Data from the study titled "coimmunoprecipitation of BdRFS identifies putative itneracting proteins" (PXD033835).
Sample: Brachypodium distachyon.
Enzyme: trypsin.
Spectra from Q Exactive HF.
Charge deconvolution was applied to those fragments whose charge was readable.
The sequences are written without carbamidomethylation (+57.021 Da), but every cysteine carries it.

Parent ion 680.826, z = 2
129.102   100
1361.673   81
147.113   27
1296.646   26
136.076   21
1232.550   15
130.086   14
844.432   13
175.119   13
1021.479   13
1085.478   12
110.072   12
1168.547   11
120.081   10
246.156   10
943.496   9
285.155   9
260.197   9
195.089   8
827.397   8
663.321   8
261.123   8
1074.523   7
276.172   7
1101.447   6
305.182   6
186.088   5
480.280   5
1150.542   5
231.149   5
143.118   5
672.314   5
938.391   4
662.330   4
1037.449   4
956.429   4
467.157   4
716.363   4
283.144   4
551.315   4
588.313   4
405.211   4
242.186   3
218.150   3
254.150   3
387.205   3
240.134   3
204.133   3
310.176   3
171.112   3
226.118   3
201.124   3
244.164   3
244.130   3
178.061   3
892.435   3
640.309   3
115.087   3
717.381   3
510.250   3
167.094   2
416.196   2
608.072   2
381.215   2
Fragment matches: 147.113 is y1 +K, 260.197 is y2 +L, 480.280 is y4 +GY, 551.315 is y5 +A, 827.397 is y7 +EM(+15.99), 956.429 is y8 +E, 1085.478 is y9 +E, 1232.550 is y10 +F, 276.172 is b2 +KF, 405.211 is b3 +E, 938.391 is b8, 1101.447 is b9 +Y, 129.102 is y1-H2O, 130.086 is y1-NH3, 242.186 is y2-H2O, 892.435 is y8-CH4SO, 1021.479 is y9-CH4SO, 1168.547 is y10-CH4SO, 387.205 is b3-H2O, 1037.449 is b9-CH4SO, 1150.542 is b10-CH4SO, 672.314 is prec-NH3^2, 120.081 is imm F, 136.076 is imm Y
Plausible peptides:
1. KFEEEM(+15.99)AGYLK, probability 65%
2. KFEEEM(+15.99)AGYIK, probability 30%
Leucine and isoleucine cannot be told apart here.